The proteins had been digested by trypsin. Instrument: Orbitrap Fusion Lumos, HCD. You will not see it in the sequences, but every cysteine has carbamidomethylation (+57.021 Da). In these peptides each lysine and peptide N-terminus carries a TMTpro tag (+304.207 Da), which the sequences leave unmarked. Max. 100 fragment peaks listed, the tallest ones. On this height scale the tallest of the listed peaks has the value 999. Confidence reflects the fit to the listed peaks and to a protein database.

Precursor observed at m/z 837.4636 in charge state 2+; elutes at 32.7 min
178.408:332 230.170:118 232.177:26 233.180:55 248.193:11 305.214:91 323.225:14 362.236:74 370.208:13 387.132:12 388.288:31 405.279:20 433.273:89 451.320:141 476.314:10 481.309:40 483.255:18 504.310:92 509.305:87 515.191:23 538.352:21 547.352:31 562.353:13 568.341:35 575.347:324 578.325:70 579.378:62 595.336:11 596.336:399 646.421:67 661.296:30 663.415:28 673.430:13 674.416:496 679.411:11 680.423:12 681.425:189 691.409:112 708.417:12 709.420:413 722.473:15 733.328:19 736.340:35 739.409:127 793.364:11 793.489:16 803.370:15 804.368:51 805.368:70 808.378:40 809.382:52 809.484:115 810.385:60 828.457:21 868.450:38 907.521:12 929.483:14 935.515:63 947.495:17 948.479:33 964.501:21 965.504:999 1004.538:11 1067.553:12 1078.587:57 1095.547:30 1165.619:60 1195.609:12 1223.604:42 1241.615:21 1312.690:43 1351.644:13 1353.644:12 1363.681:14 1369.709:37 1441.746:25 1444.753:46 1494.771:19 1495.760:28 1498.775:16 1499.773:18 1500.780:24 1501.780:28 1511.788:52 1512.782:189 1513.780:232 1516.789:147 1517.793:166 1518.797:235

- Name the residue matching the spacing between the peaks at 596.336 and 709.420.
  With a residue mass of 113.084, leucine or isoleucine (L/I) matches the gap of 113.084.

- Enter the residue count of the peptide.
  It has 9 residues.

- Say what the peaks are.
  - 451.320: y1 +K
- 579.378: y2 +Q
- 739.409: y3 +C
- 868.450: y4 +E
- 965.504: y5 +P
- 483.255: y5++
- 1078.587: y6 +I
- 1165.619: y7 +S
- 1312.690: y8 +F
- 362.236: b1 +G
- 509.305: b2 +F
- 596.336: b3 +S
- 709.420: b4 +I
- 935.515: b6 +PE
- 1095.547: b7 +C
- 1223.604: b8 +Q
- 562.353: y2-NH3
- 947.495: y5-H2O
- 948.479: y5-NH3
- 578.325: b3-H2O
- 691.409: b4-H2O
- 481.309: a2
- 568.341: a3
- 681.425: a4
- 907.521: a6
- 1067.553: a7
- 1195.609: a8
- 828.457: prec-H2O++
- 387.132: internal PEC
- 515.191: internal PECQ
- 305.214: whole tag

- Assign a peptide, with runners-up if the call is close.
  GFSIPECQK
Estimated probability: 0.99
Alternatives: none

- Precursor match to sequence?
  Taking 837.4625 as the calculated m/z, the error equals +1.4 ppm.